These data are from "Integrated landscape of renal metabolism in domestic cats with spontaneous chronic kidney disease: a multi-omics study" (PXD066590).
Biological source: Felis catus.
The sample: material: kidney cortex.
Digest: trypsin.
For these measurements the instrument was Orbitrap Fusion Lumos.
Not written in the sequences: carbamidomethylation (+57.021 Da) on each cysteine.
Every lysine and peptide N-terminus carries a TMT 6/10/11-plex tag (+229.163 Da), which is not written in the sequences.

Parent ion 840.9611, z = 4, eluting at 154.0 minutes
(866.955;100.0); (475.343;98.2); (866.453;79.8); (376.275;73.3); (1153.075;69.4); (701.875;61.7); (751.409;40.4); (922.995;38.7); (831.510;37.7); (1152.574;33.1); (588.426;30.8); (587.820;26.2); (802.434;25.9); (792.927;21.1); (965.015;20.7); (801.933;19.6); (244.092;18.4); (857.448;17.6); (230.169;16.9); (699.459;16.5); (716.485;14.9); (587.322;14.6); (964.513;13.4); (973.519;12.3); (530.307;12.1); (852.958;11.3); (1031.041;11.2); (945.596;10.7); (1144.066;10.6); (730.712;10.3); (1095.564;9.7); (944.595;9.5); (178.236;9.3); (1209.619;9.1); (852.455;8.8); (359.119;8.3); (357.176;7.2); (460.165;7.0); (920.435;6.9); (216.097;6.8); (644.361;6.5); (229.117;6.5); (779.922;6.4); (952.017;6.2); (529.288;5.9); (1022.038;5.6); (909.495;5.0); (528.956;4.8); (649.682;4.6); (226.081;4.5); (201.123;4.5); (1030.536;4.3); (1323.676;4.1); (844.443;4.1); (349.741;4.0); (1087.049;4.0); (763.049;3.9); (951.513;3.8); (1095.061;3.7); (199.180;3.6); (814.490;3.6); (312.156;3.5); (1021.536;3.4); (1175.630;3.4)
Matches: {"LEDKDDLDVTELTNEDLLDQLVK": 0.99}
Modifications: only the fixed ones | Monoisotopic mass: 3359.8168 Da | Precursor mass error: -0.4 ppm | Explained intensity: 86% | Backbone bonds with an ion: 18 of 22 | From protein: Thymopoietin (TMPO, A0ABI7Z603) | Location: 104-126 | Taxon: Felis catus | Observed mass: 3359.815 Da | Order not fixed by the main ion series: L1-D3, K4-D5
Labelled peaks:
- int. VT, 201.123
- int. TN, 216.097
- int. NE-H2O, 226.081
- int. DL, 229.117
- intact tag, 230.169
- int. NE, 244.092
- int. LDQ, 357.176
- int. NED, 359.119
- y1, 376.275
- int. TNED, 460.165
- y2, 475.343
- b5^2, 530.307
- b3, 587.322
- b6^2, 587.820
- y3, 588.426
- b7^2, 644.361
- y4-NH3, 699.459
- b8^2, 701.875
- y4, 716.485
- b9^2, 751.409
- b10-H2O^2, 792.927
- b10^2, 801.933
- b10^2+i, 802.434
- y5-NH3, 814.490
- y5, 831.510
- b11-H2O^2, 857.448
- b11^2, 866.453
- b11^2+i, 866.955
- b12^2, 922.995
- b13-H2O^2, 964.513
- b13-NH3^2, 965.015
- b13^2, 973.519
- b14-H2O^2, 1021.536
- b14-H2O^2+i, 1022.038
- b14^2, 1030.536
- b15^2, 1095.061
- b16-NH3^2, 1144.066
- b16^2, 1152.574
- b16^2+i, 1153.075